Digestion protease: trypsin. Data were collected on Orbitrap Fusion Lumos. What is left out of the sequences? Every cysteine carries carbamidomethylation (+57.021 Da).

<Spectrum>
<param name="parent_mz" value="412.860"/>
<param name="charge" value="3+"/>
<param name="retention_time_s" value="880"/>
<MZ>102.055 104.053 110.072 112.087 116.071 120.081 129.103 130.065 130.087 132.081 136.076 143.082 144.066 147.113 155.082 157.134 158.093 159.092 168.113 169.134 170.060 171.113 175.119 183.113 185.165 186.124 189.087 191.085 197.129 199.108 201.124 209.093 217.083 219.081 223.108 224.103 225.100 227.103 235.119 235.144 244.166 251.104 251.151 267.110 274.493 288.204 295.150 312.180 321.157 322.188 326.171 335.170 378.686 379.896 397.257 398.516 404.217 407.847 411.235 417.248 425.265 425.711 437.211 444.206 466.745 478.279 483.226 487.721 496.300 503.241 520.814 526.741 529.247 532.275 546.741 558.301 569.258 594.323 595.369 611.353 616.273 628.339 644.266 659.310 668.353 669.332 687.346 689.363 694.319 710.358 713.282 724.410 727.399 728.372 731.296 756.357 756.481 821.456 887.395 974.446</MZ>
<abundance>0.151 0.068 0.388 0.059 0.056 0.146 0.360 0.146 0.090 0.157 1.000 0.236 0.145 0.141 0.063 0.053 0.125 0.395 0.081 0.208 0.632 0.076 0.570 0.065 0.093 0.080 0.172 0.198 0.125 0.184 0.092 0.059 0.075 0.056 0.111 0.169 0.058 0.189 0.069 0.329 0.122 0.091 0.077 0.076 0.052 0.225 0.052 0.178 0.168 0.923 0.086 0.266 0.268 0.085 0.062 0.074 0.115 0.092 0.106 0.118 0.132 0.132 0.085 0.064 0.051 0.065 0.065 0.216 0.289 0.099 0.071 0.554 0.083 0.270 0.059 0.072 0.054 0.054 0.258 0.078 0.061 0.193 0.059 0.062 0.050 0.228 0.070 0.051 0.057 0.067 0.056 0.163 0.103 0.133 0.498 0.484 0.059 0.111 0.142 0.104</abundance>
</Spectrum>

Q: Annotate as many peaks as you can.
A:
  175.119 y1 +R
  288.204 y2 +L
  417.248 y3 +E
  532.275 y4 +D
  669.332 y5 +H
  335.170 y5++
  756.357 y6 +S
  378.686 y6++
  887.395 y7 +M
  444.206 y7++
  974.446 y8 +S
  487.721 y8++
  569.258 y9++ +Y
  158.093 y1-NH3
  235.144 a2
  102.055 immonium E
  104.053 immonium M
  110.072 immonium H
  112.087 immonium R-NH3
  136.076 immonium Y

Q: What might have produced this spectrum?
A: VYSMSHDELR - 99%

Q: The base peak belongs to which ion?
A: The peak at m/z 136.076 is the ion immonium Y, which here means the immonium ion of tyrosine.

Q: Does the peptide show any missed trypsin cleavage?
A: None were missed.

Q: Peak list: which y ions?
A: y1, y2, y3, y4, y5, y6, y7, y8 and y9.